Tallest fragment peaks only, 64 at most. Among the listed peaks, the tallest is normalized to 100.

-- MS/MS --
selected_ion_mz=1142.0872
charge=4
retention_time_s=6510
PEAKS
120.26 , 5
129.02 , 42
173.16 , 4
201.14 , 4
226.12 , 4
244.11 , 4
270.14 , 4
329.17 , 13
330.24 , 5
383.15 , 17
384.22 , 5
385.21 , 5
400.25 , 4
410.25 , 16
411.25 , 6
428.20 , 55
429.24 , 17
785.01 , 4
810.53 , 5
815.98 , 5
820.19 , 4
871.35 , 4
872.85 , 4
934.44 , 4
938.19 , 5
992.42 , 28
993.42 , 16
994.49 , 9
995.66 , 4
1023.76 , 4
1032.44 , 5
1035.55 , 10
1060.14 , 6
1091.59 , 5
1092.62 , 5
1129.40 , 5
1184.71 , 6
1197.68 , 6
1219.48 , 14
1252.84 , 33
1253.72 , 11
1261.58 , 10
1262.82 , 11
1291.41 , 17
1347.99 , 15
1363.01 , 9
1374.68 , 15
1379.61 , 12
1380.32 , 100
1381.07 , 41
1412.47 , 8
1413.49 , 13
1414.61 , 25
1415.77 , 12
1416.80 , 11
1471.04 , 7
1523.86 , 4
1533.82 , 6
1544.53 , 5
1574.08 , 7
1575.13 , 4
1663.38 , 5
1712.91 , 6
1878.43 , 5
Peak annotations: 226.12 (y3^2 +FER), 872.85 (y15^2), 1023.76 (y18^2 +GDE), 1219.48 (y21^2 +PFF), 1262.82 (y22^2 +S), 1412.47 (y24^2 +YH), 1663.38 (y28^2), 1712.91 (y29^2 +V), 1878.43 (y32^2 +PSF), 1252.84 (y32^3), 1291.41 (y33^3 +D), 1347.99 (y35^3 +GI), 1380.32 (y36^3 +P), 1413.49 (y37^3 +V), 201.14 (b2 +AE), 329.17 (b3 +K), 428.20 (b4 +V), 810.53 (b8), 410.25 (b4-18), 173.16 (a2), 400.25 (a4), 120.26 (F immonium), 429.24 (b4 iso1)
Rank 1: AEKVPGIDPSFVFLQLYHSPFFGDESNKPILVPN(+0.98)TQTFER, 0.30; else AEKVPGIDPSFVFLQLYHSPFFGDESNKPILVPNTQ(+0.98)TFER, 0.30; else AEKVPGIDPSFVFLQLYHSPFFGDESN(+0.98)KPILVPNTQTFER, 0.25
Neutral mass: 4564.320 Da

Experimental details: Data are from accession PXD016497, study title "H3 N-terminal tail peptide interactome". Origin (species): Xenopus laevis. Streptavidin beads carrying biotinylated H3.3 tail peptides incubated with interphase or mitotic egg extracts, washed, on-bead trypsin/LysC digestion, C18 StageTip desalting; RSLCnano nanoLC coupled to an Orbitrap Fusion Tribrid; Sequest HF search (Proteome Discoverer). The protease here was trypsin. Fragmentation | HCD. Expect fragment mass errors of up to 0.5 m/z.